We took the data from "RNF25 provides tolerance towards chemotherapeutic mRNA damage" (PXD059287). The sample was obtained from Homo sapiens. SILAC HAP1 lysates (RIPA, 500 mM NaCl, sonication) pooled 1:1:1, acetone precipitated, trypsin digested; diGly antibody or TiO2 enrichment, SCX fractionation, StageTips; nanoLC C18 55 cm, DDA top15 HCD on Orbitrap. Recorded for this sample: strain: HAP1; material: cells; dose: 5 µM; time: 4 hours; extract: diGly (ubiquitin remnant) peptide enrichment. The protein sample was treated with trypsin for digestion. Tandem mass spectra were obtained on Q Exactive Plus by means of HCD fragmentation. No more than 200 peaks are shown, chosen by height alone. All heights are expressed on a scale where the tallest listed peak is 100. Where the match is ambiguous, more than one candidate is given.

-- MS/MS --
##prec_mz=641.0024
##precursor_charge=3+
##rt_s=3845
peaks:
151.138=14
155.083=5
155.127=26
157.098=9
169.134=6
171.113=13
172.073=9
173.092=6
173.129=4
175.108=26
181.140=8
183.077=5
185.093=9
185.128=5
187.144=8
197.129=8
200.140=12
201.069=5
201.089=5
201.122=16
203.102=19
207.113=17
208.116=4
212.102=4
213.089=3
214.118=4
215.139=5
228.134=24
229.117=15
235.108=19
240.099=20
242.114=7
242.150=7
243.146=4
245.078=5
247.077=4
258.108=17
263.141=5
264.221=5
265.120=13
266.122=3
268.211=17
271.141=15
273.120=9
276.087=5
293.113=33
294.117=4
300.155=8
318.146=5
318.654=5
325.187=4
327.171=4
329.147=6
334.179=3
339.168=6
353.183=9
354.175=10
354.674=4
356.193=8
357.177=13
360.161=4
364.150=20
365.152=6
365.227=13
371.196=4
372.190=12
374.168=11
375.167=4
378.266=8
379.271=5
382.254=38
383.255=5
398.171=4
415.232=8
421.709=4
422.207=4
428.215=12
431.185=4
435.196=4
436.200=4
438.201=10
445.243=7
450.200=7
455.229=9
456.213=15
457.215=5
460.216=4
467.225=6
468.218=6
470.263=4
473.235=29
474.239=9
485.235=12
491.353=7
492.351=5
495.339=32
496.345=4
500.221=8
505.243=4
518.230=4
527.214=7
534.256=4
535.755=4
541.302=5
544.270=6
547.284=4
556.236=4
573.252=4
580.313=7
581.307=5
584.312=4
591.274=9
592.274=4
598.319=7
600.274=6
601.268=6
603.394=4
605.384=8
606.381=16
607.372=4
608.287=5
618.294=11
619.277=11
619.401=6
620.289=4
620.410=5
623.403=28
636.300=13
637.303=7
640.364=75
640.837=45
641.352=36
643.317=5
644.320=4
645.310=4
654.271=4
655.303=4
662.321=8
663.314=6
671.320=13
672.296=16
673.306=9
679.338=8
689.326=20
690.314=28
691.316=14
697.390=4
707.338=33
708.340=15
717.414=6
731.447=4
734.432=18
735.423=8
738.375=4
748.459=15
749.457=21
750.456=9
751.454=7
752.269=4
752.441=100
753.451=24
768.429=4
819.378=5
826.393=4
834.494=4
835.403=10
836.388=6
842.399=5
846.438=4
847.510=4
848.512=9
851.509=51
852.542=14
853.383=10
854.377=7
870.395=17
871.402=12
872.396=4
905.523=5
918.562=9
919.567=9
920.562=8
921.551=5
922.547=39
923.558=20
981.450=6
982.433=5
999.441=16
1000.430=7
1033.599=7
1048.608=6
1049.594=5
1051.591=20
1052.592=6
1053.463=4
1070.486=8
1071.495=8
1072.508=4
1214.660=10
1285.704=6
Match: TTGNVYAYEAVEQLNIK[+8.0142]
ID confidence: confident
Modifications: a heavy SILAC label on K17 | Theoretical neutral mass: 1919.9720 Da | Mass error: +6.9 ppm | Share of listed intensity explained: 62% | Backbone bonds with an ion: 14 of 16 | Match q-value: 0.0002 | Protein: RING-type E3 ubiquitin-protein ligase PPIL2 (PPIL2, Q13356) | Location: 121-137 | Observed mass: 1919.985 Da
Peak identities:
| m/z | ion |
|---|---|
| 155.127 | y1 |
| 268.211 | y2 |
| 382.254 | y3 |
| 495.339 | y4 |
| 623.403 | y5 |
| 752.441 | y6 |
| 851.509 | y7 |
| 922.547 | y8 |
| 1051.591 | y9 |
| 1214.660 | y10 |
| 1285.704 | y11 |
| 203.102 | b2 |
| 374.168 | b4 |
| 473.235 | b5 |
| 636.300 | b6 |
| 707.338 | b7 |
| 870.395 | b8 |
| 999.441 | b9 |
| 1070.486 | b10 |
| 365.227 | y3-NH3 |
| 606.381 | y5-NH3 |
| 734.432 | y6-H2O |
| 735.423 | y6-NH3 |
| 834.494 | y7-NH3 |
| 905.523 | y8-NH3 |
| 185.093 | b2-H2O |
| 242.114 | b3-H2O |
| 455.229 | b5-H2O |
| 456.213 | b5-NH3 |
| 618.294 | b6-H2O |
| 619.277 | b6-NH3 |
| 689.326 | b7-H2O |
| 690.314 | b7-NH3 |
| 853.383 | b8-NH3 |
| 981.450 | b9-H2O |
| 982.433 | b9-NH3 |
| 1053.463 | b10-NH3 |
| 175.108 | a2 |
| 445.243 | a5 |
| 679.338 | a7 |
| 171.113 | int. AV |
| 172.073 | int. GN |
| 173.092 | int. EA-CO |
| 183.077 | int. EA-H2O |
| 200.140 | int. LN-CO |
| 201.089 | int. EA |
| 201.122 | int. VE-CO |
| 207.113 | int. YA-CO |
| 214.118 | int. NV |
| 228.134 | int. LN |
| 229.117 | int. VE |
| 235.108 | int. YA |
| 240.099 | int. EQ-H2O |
| 242.150 | int. QL |
| 258.108 | int. EQ |
| 263.141 | int. VY |
| 265.120 | int. YE-CO |
| 271.141 | int. GNV |
| 273.120 | int. TGN |
| 293.113 | int. YE |
| 300.155 | int. EAV |
| 334.179 | int. VYA |
| 339.168 | int. VEQ-H2O |
| 353.183 | int. EQL-H2O |
| 356.193 | int. QLN |
| 357.177 | int. VEQ |
| 364.150 | int. AYE |
| 371.196 | int. EQL |
| 372.190 | int. TGNV |
| 398.171 | int. YAY |
| 428.215 | int. AVEQ |
| 470.263 | int. VEQL |
| 485.235 | int. EQLN |
| 527.214 | int. YAYE |
| 208.116 | int. YA-CO M+1 |
| 266.122 | int. YE-CO M+1 |
| 294.117 | int. YE M+1 |
| 365.152 | int. AYE M+1 |
| 383.255 | y3 M+1 |
| 457.215 | b5-NH3 M+1 |
| 474.239 | b5 M+1 |
| 496.345 | y4 M+1 |
| 637.303 | b6 M+1 |
| 691.316 | b7-NH3 M+1 |
| 708.340 | b7 M+1 |
| 753.451 | y6 M+1 |
| 871.402 | b8 M+1 |
| 923.558 | y8 M+1 |
| 1052.592 | y9 M+1 |
| 1071.495 | b10 M+1 |
| 1072.508 | b10 M+2 |